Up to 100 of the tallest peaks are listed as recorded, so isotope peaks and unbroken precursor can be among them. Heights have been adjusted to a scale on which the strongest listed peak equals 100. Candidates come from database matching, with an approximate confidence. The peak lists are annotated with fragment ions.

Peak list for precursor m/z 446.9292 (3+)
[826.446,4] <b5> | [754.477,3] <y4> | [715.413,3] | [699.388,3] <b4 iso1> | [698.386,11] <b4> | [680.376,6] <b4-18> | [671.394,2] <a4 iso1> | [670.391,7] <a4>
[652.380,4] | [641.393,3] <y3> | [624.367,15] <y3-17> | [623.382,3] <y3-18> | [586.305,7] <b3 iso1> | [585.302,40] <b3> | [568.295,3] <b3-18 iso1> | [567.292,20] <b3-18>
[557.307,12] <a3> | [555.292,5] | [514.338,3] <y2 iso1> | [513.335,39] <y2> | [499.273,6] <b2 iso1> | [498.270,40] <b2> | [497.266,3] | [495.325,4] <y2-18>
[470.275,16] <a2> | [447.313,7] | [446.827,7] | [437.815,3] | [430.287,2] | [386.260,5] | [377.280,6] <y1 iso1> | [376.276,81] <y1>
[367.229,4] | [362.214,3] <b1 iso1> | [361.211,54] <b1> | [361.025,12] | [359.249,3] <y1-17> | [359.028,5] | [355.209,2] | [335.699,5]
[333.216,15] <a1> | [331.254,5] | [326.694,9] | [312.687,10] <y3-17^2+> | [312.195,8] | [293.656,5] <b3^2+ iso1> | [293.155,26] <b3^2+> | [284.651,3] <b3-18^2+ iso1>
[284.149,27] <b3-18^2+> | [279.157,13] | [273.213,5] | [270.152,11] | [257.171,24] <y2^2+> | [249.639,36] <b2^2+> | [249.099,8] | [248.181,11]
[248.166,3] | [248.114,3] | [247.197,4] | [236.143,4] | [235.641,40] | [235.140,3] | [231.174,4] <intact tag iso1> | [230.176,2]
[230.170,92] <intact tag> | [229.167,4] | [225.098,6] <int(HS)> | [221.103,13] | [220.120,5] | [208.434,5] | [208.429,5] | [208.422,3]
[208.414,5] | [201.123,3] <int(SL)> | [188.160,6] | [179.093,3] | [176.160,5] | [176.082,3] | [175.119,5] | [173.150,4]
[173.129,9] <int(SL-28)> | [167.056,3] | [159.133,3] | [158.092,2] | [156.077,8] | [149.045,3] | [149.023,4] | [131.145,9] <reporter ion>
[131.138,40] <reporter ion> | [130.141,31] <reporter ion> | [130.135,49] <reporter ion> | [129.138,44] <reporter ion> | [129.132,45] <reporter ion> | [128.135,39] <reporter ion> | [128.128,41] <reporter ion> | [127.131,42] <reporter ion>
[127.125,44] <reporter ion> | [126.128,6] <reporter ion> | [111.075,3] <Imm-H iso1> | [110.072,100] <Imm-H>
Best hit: [+229.1629]-MHSLQHK[+229.1629]
Estimated confidence: almost certain
PTMs: a TMT 6/10/11-plex tag on the N-terminus and a TMT 6/10/11-plex tag on K7; Molecular formula: C53[13C]8H101N15[15N]2O14S; Monoisotopic mass: 1337.7644 Da; Bonds covered: 6 of 6; Taxon: Homo sapiens

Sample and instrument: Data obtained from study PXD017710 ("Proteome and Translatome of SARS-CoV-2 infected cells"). The sample originates from Homo sapiens. Recorded for this sample: run type: fraction series; material: cells; fraction: 8. The protease here was trypsin. Spectra were recorded on Q Exactive HF using HCD fragmentation.